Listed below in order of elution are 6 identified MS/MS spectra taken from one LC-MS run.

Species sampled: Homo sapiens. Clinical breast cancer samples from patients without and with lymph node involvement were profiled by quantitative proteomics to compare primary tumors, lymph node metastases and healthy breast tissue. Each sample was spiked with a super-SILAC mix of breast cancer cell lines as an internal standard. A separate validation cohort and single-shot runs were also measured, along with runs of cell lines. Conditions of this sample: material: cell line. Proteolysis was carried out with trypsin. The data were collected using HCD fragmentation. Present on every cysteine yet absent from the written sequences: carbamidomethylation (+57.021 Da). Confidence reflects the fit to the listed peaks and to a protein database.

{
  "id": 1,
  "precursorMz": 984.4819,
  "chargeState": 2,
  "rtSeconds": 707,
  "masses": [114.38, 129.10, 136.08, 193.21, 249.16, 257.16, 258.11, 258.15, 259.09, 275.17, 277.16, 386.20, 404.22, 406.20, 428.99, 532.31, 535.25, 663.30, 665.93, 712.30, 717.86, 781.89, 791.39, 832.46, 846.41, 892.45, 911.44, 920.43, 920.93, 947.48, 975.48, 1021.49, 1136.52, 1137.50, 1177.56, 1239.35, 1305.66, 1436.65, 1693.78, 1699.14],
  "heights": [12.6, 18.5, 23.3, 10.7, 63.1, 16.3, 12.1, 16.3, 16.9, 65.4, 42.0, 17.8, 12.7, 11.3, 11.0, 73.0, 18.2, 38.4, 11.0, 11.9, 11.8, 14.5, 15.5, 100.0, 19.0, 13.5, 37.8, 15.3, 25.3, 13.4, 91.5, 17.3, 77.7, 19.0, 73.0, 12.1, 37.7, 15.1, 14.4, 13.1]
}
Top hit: YLEEQKTEN(+0.98)GKDKEQK
Reliability: firm, 99%
Neutral mass: 1966.949 Da
Annotation: 275.17 is y2, 404.22 is y3, 532.31 is y4, 832.46 is y7, 947.48 is y8, 1177.56 is y10, 1305.66 is y11, 781.89 is y13 2+, 846.41 is y14 2+, 277.16 is b2, 406.20 is b3, 535.25 is b4, 663.30 is b5, 791.39 is b6, 892.45 is b7, 1021.49 is b8, 1136.52 is b9, 1436.65 is b12, 1693.78 is b14, 911.44 is b15 2+, 129.10 is y1-H2O, 257.16 is y2-H2O, 258.15 is y2-NH3, 386.20 is y3-H2O, 249.16 is a2, 975.48 is precursor-H2O 2+, 258.11 is internal-EQ, 259.09 is internal-EE, 136.08 is Imm-Y

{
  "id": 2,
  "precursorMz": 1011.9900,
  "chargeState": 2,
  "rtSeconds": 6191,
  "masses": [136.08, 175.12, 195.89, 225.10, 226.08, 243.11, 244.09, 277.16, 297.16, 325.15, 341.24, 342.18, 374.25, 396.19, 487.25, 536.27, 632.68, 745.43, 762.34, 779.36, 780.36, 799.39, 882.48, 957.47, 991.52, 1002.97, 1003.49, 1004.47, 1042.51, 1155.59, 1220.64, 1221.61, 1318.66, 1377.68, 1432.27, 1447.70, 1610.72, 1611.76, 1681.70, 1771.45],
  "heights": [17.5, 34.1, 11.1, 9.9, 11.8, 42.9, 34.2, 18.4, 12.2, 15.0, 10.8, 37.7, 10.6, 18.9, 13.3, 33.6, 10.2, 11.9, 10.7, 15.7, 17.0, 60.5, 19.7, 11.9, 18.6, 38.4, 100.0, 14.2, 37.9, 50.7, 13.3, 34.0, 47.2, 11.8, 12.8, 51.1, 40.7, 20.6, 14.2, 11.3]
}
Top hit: QNVAYEYLCHLEEAKR
Reliability: firm, 99%
Neutral mass: 2021.965 Da
Annotation: 175.12 is y1, 374.25 is y3, 745.43 is y6, 882.48 is y7, 1042.51 is y8, 1155.59 is y9, 1318.66 is y10, 1447.70 is y11, 243.11 is b2, 342.18 is b3, 225.10 is b2-H2O, 226.08 is b2-NH3, 325.15 is b3-NH3, 396.19 is b4-NH3, 1002.97 is precursor-H2O 2+, 1003.49 is precursor-NH3 2+, 136.08 is Imm-Y

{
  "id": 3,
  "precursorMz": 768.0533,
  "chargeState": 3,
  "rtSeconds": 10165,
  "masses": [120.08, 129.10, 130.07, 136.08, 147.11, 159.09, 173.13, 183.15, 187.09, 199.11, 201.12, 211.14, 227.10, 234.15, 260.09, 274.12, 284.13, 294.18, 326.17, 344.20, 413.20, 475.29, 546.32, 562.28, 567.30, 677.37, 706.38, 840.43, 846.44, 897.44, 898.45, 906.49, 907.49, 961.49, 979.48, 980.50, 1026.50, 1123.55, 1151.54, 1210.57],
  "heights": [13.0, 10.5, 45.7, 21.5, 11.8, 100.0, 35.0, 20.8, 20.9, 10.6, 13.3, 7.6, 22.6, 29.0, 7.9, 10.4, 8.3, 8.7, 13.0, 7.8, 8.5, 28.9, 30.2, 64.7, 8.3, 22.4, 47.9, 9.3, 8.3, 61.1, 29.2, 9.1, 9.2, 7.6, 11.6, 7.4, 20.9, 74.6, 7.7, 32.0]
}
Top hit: VTPIDSPPVWSPEGYMALQSK
Reliability: firm, 99%
Neutral mass: 2301.138 Da
Annotation: 147.11 is y1, 234.15 is y2, 475.29 is y4, 546.32 is y5, 677.37 is y6, 840.43 is y7, 1026.50 is y9, 1123.55 is y10, 562.28 is y10 2+, 1210.57 is y11, 201.12 is b2, 906.49 is b9, 129.10 is y1-H2O, 344.20 is y3-H2O, 173.13 is a2, 183.15 is internal-PI-CO, 199.11 is internal-TP, 211.14 is internal-PI, 227.10 is internal-PE, 274.12 is internal-WS, 284.13 is internal-PEG, 294.18 is internal-PPV, 326.17 is internal-PID, 413.20 is internal-PIDS, 567.30 is internal-PPVWS, 136.08 is Imm-Y, 159.09 is Imm-W, 907.49 is b9 M+1

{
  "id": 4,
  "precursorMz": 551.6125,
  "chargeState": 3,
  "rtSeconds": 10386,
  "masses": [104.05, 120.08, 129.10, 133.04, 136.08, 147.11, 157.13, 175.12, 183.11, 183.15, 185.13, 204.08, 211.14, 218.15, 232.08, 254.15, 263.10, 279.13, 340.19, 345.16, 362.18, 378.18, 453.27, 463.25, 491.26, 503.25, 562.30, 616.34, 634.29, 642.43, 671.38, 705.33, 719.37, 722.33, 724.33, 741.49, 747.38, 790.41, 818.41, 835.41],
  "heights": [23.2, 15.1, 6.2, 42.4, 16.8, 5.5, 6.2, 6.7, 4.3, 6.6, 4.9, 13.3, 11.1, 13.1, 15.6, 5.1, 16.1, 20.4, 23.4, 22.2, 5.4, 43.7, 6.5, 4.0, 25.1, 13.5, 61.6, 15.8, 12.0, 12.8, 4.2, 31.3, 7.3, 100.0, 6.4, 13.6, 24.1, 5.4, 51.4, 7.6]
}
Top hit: LPLEYMAICALCAK
Reliability: firm, 99%
Neutral mass: 1651.816 Da
Annotation: 147.11 is y1, 218.15 is y2, 378.18 is y3, 491.26 is y4, 562.30 is y5, 722.33 is y6, 835.41 is y7, 211.14 is b2, 453.27 is b4, 616.34 is b5, 747.38 is b6, 818.41 is b7, 129.10 is y1-H2O, 183.15 is a2, 157.13 is internal-AI-CO, 185.13 is internal-AI, 204.08 is internal-CA-CO, 232.08 is internal-CA, 340.19 is internal-PLE, 345.16 is internal-AIC, 503.25 is internal-PLEY, 634.29 is internal-PLEYM, 705.33 is internal-PLEYMA, 104.05 is Imm-M, 133.04 is Imm-C(cam), 136.08 is Imm-Y

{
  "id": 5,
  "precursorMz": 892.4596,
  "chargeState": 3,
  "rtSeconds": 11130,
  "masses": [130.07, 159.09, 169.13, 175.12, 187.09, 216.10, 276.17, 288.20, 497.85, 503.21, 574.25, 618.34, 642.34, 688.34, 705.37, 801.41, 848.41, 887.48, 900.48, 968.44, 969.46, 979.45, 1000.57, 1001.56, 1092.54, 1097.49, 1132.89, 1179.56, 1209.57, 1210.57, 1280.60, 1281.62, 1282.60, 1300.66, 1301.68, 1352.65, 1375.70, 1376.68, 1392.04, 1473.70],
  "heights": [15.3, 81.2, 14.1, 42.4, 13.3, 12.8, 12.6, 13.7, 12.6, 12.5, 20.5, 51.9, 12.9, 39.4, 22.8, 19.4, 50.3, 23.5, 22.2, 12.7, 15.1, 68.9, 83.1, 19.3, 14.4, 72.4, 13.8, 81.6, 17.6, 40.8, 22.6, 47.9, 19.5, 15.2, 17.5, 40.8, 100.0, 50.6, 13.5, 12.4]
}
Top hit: PQLHAAPTALWNPVSLMDNTLETR
Reliability: good, 90%
Neutral mass: 2674.357 Da
Annotation: 175.12 is y1, 276.17 is y2, 848.41 is y7, 979.45 is y8, 1092.54 is y9, 1179.56 is y10, 1375.70 is y12, 688.34 is y12 2+, 618.34 is b6, 887.48 is b9, 1000.57 is b10, 1300.66 is b12, 642.34 is b12-NH3 2+, 216.10 is internal-NT, 159.09 is Imm-W

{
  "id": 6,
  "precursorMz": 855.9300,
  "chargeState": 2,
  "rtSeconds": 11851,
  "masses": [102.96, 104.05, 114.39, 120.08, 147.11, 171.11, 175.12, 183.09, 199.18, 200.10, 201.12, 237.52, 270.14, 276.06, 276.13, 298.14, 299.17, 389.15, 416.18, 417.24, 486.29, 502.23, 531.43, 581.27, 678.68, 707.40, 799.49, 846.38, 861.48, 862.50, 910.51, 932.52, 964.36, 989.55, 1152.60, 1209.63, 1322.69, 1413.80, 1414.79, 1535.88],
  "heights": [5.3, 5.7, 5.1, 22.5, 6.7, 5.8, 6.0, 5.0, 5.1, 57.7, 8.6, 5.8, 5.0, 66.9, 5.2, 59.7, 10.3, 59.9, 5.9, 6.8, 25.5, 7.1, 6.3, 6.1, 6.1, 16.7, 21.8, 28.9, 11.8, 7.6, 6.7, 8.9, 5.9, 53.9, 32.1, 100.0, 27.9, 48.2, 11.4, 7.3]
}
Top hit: DCLIGYGASMLLLER
Reliability: firm, 99%
Neutral mass: 1709.845 Da
Annotation: 175.12 is y1, 417.24 is y3, 861.48 is y7, 932.52 is y8, 989.55 is y9, 1152.60 is y10, 1209.63 is y11, 1322.69 is y12, 276.06 is b2, 389.15 is b3, 502.23 is b4, 171.11 is internal-IG, 104.05 is Imm-M
Likely also present: AQVPFEQILSLPELK/2 at m/z 856.49, with 147.11 is y1, 200.10 is b2, 299.17 is b3, 486.29 is y4, 799.49 is y7, 1413.80 is y12